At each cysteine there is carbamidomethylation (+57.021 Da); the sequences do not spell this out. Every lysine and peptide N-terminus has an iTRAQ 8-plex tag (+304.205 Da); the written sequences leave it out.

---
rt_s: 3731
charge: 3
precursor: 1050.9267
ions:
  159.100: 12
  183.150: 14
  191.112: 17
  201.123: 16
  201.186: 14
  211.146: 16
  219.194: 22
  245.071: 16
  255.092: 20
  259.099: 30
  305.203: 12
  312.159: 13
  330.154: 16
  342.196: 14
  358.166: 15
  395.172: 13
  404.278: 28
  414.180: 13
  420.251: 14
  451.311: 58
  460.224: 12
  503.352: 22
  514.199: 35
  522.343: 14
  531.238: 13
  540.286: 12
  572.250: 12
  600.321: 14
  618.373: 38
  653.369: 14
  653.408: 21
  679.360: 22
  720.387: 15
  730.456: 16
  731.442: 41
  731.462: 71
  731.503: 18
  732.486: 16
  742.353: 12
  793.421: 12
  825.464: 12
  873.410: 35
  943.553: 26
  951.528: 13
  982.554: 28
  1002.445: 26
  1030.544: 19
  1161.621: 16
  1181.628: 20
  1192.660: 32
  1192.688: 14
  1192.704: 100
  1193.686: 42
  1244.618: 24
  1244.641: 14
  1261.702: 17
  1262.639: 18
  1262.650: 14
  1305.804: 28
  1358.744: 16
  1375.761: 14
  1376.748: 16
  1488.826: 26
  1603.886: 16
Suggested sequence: VVN[+0.9840]IPN[+0.9840]SMTILDELLPISIEMAK [high]
Modified residues: deamidation on N3 and deamidation on N6 | Molecular formula: C127[13C]14H240N30[15N]2O43S2 | Precursor mass error: +4.9 ppm | Cleavages seen: 14 of 22 | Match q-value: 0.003 | Observed mass: 3149.758 Da
Fragment ions: 731.462 b_4, 451.311 y_1, 618.373 b_3, 982.554 y_6, 404.278 b_1, 943.553 b_6, 1488.826 b_11, 503.352 b_2, 653.408 y_3, 1358.744 b_10-NH3, 1161.621 b_8, 1603.886 b_12, 1244.641 b_9-H2O, 1262.650 b_9, 1375.761 b_10, 1192.688 y_8

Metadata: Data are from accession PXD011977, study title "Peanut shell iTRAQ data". The sample analysed here came from Arachis hypogaea. Proteolytic enzyme: trypsin. The spectra were recorded on TripleTOF 5600.